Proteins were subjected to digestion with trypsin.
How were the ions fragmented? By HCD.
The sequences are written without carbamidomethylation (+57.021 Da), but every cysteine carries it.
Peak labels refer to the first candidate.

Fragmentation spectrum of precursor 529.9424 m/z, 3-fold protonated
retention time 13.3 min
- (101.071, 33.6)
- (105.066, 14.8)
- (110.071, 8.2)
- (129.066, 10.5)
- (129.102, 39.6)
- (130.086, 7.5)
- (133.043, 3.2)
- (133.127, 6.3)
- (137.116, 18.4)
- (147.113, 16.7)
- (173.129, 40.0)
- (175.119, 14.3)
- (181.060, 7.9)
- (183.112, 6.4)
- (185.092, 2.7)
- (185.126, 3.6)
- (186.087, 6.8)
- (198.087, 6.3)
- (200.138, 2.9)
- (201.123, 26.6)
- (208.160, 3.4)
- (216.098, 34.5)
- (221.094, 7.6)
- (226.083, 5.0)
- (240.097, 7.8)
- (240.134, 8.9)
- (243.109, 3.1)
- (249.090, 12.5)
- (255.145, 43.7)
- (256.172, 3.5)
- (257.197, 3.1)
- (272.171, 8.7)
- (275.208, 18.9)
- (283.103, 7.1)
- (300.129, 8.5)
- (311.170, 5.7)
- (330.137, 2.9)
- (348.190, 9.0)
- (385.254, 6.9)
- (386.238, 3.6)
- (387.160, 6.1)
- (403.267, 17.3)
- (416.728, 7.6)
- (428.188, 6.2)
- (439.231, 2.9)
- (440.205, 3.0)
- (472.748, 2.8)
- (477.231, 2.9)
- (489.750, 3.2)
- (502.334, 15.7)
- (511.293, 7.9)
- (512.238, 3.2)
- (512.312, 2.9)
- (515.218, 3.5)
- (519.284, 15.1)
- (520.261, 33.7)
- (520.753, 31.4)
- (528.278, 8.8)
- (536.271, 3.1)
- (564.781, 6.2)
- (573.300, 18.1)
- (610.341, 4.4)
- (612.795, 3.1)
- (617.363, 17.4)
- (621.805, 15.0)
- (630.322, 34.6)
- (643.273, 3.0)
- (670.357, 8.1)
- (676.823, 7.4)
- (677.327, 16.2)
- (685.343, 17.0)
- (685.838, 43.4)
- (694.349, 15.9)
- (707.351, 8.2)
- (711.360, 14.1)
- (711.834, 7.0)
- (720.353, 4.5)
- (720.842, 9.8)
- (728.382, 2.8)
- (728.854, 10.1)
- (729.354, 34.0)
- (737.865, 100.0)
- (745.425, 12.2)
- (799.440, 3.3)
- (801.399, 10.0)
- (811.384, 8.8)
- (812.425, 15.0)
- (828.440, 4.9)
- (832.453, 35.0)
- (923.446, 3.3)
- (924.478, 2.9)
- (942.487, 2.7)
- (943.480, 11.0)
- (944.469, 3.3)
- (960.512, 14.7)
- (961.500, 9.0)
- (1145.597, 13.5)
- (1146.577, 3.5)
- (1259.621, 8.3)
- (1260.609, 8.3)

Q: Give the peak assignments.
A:
147.113 y1 +K
275.208 y2 +K
403.267 y3 +Q
502.334 y4 +V
617.363 y5 +D
745.425 y6 +Q
832.453 y7 +S
416.728 y7(2+)
960.512 y8 +Q
1145.597 y10 +GQ
573.300 y10(2+)
630.322 y11(2+) +N
694.349 y12(2+) +Q
737.865 y13(2+) +S
201.123 b2 +IS
129.102 y1-H2O
130.086 y1-NH3
257.197 y2-H2O
385.254 y3-H2O
386.238 y3-NH3
943.480 y8-NH3
536.271 y9-NH3(2+)
564.781 y10-NH3(2+)
621.805 y11-NH3(2+)
685.343 y12-H2O(2+)
685.838 y12-NH3(2+)
729.354 y13-NH3(2+)
183.112 b2-H2O
311.170 b3-H2O
173.129 a2
186.087 int(GQ)
198.087 int(SQ-H2O)
216.098 int(SQ)
243.109 int(QN)
300.129 int(QNG)
387.160 int(SQNG)
428.188 int(QNGQ)
101.071 imm Q

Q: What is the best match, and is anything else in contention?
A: ISQNGQQSQDVQKK
Certainty: 99%

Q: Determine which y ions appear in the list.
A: y1, y2, y3, y4, y5, y6, y7, y8, y10, y11, y12 and y13.

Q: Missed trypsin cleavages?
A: No cut occurred after K13, so the count is 1.

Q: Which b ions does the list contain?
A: b2.

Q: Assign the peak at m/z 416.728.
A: Peak m/z 416.728 -> y7(2+): the last 7 residues (SQDVQKK), charge 2+.